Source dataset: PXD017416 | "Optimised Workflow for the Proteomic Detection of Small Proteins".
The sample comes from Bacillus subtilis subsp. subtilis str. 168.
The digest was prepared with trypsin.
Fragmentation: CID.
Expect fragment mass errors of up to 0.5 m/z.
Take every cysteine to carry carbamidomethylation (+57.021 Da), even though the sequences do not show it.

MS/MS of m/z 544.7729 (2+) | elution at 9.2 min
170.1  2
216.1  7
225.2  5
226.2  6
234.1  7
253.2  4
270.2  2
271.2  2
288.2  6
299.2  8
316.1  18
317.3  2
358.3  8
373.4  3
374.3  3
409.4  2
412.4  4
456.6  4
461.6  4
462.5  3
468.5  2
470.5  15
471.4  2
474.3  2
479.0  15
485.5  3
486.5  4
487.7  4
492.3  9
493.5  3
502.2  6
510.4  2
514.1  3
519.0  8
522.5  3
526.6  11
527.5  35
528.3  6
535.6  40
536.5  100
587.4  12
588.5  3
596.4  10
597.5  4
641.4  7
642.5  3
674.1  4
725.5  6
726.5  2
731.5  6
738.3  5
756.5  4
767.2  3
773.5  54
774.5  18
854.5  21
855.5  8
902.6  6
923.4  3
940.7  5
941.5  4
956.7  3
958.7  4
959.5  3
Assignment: WEGETKPKN
Estimated probability: 99%
Modified residues: none; Monoisotopic mass: 1087.5298 Da; Mass error: +1.3 ppm; Bond coverage: 7 of 8; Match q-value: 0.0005; Organism: Bacillus subtilis; Stretches of unproven order: P7-K8
Interpreted peaks:
170.1  2 <unassigned>
216.1  7 <unassigned>
225.2  5 <unassigned>
226.2  6 <unassigned>
234.1  7 <unassigned>
253.2  4 <unassigned>
270.2  2 <unassigned>
271.2  2 <unassigned>
288.2  6 <a2>
299.2  8 <unassigned>
316.1  18 <b2>
317.3  2 <unassigned>
358.3  8 <y3>
373.4  3 <b3>
374.3  3 <unassigned>
409.4  2 <unassigned>
412.4  4 <unassigned>
456.6  4 <unassigned>
461.6  4 <unassigned>
462.5  3 <unassigned>
468.5  2 <unassigned>
470.5  15 <unassigned>
471.4  2 <unassigned>
474.3  2 <unassigned>
479.0  15 <b8++>
485.5  3 <unassigned>
486.5  4 <y4>
487.7  4 <unassigned>
492.3  9 <unassigned>
493.5  3 <unassigned>
502.2  6 <b4>
510.4  2 <unassigned>
514.1  3 <unassigned>
519.0  8 <unassigned>
522.5  3 <unassigned>
526.6  11 <unassigned>
527.5  35 <unassigned>
528.3  6 <unassigned>
535.6  40 <precursor-H2O++>
536.5  100 <unassigned>
587.4  12 <y5>
588.5  3 <y5 13C>
596.4  10 <unassigned>
597.5  4 <unassigned>
641.4  7 <unassigned>
642.5  3 <unassigned>
674.1  4 <unassigned>
725.5  6 <unassigned>
726.5  2 <unassigned>
731.5  6 <b6>
738.3  5 <unassigned>
756.5  4 <y7-NH3>
767.2  3 <unassigned>
773.5  54 <y7>
774.5  18 <y7 13C>
854.5  21 <unassigned>
855.5  8 <unassigned>
902.6  6 <y8>
923.4  3 <unassigned>
940.7  5 <unassigned>
941.5  4 <unassigned>
956.7  3 <b8>
958.7  4 <unassigned>
959.5  3 <unassigned>